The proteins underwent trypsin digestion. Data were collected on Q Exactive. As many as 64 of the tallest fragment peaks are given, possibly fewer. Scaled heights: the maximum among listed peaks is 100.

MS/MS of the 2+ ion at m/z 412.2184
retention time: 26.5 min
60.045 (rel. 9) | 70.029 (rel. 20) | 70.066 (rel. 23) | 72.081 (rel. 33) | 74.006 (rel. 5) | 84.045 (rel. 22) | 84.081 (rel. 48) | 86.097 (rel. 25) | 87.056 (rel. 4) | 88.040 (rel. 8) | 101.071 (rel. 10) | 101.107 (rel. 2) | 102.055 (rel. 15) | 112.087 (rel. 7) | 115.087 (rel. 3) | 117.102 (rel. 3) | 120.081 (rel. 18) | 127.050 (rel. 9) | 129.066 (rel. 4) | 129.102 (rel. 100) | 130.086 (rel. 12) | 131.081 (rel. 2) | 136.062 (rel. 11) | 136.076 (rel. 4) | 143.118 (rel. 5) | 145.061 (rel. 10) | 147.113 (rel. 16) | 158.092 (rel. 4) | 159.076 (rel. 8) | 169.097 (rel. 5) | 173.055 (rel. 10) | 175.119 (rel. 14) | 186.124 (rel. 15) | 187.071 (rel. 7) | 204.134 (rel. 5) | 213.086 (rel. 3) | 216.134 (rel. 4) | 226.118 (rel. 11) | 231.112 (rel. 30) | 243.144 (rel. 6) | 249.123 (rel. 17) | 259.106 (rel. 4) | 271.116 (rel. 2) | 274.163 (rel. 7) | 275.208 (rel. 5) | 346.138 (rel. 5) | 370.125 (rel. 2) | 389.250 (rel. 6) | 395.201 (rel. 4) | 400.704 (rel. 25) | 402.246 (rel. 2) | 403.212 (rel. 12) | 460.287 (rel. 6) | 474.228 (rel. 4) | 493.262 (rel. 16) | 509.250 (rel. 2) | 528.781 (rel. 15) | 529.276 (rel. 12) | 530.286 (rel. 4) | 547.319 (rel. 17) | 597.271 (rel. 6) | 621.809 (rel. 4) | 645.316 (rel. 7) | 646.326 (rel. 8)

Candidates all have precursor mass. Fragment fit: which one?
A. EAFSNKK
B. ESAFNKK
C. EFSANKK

C = EFSANKK.

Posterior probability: 99%
Fragment matches: 60.045 -> Imm-S; 84.045 -> Imm-E-H2O; 84.081 -> Imm-K-NH3; 87.056 -> Imm-N; 101.107 -> Imm-K; 102.055 -> a1; 120.081 -> Imm-F; 129.102 -> y1-H2O; 130.086 -> y1-NH3; 147.113 -> y1; 249.123 -> a2; 259.106 -> b2-H2O; 274.163 -> y5++; 275.208 -> y2; 346.138 -> b3-H2O; 389.250 -> y3; 403.212 -> precursor-H2O++; 460.287 -> y4; 547.319 -> y5